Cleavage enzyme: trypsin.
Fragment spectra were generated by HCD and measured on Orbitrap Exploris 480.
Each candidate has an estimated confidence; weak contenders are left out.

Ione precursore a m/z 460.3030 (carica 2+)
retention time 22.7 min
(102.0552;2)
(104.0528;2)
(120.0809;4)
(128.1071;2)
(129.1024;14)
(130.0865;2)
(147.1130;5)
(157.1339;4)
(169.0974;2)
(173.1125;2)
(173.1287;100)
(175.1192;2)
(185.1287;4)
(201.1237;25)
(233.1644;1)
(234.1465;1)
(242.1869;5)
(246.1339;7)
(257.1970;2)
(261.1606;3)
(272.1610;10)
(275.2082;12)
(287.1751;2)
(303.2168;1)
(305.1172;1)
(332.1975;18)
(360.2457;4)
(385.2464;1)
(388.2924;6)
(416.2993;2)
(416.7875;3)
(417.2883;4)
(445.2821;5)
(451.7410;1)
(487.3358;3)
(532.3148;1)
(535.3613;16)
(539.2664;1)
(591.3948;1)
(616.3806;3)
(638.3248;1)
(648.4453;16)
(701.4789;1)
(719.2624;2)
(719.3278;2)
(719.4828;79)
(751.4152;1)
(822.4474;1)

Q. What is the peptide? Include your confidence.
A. SIALFIKK
Probability: 99%
Lower-ranked matches: none close

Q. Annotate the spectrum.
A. 120.0809 = imm. F, 129.1024 = y1-H2O+, 130.0865 = y1-NH3+, 147.1130 = y1+, 157.1339 = internal IA-CO, 173.1287 = a2+, 185.1287 = internal IA, 201.1237 = b2+, 233.1644 = internal LF-CO, 242.1869 = internal IK, 257.1970 = y2-H2O+, 261.1606 = internal LF, 272.1610 = b3+, 275.2082 = y2+, 332.1975 = internal ALF, 360.2457 = y6++, 385.2464 = b4+, 388.2924 = y3+, 416.7875 = y7++, 445.2821 = internal IALF, 532.3148 = b5+, 535.3613 = y4+, 648.4453 = y5+, 719.4828 = y6+

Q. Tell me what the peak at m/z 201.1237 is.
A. Peak m/z 201.1237 -> b2+: the first 2 residues (SI), charge 1+.

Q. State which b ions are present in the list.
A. b2, b3, b4 and b5.

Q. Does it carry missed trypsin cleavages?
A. Yes, 1; the enzyme did not cut after K7.